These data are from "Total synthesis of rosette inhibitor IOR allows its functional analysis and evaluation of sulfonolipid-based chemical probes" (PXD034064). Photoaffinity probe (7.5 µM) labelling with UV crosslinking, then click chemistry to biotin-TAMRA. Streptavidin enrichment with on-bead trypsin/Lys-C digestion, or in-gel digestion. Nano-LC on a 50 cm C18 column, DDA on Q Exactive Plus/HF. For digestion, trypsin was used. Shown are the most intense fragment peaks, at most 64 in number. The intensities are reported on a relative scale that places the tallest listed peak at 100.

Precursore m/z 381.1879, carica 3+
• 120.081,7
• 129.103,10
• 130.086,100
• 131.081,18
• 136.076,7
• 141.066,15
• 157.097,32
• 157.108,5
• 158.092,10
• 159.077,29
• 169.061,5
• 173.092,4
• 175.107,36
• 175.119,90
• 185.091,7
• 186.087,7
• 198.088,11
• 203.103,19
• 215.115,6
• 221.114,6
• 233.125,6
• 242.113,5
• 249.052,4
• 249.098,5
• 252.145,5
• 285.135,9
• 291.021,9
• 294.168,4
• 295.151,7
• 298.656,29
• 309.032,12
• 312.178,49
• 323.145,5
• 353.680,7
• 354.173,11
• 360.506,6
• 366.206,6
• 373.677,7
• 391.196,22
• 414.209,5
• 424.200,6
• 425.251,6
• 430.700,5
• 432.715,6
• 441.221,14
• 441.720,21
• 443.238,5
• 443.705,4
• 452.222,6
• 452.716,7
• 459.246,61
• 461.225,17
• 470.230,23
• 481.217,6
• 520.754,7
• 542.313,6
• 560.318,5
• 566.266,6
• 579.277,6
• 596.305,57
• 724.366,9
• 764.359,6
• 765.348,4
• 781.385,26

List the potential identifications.
TTGTGQHFHR (99%)

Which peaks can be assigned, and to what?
{"imm. F": 120.08, "int(TG-CO)": 131.08, "int(TG-H2O)": 141.07, "y1-H2O": 157.11, "y1-NH3": 158.09, "int(TG)": 159.08, "a2": 175.11, "y1": 175.12, "b2-H2O": 185.09, "int(GQ)": 186.09, "b2": 203.10, "b3-H2O": 242.11, "int(HF)": 285.14, "y2-H2O": 294.17, "y2-NH3": 295.15, "y4++": 298.66, "y2": 312.18, "int(GQH)": 323.15, "y5-NH3++": 354.17, "y6++": 391.20, "y7-H2O++": 432.72, "y7++": 441.72, "y3": 459.25, "y8-H2O++": 461.23, "y8++": 470.23, "y9++": 520.75, "y4-NH3": 579.28, "y4": 596.31, "y5": 724.37, "y6-NH3": 764.36, "y6": 781.39}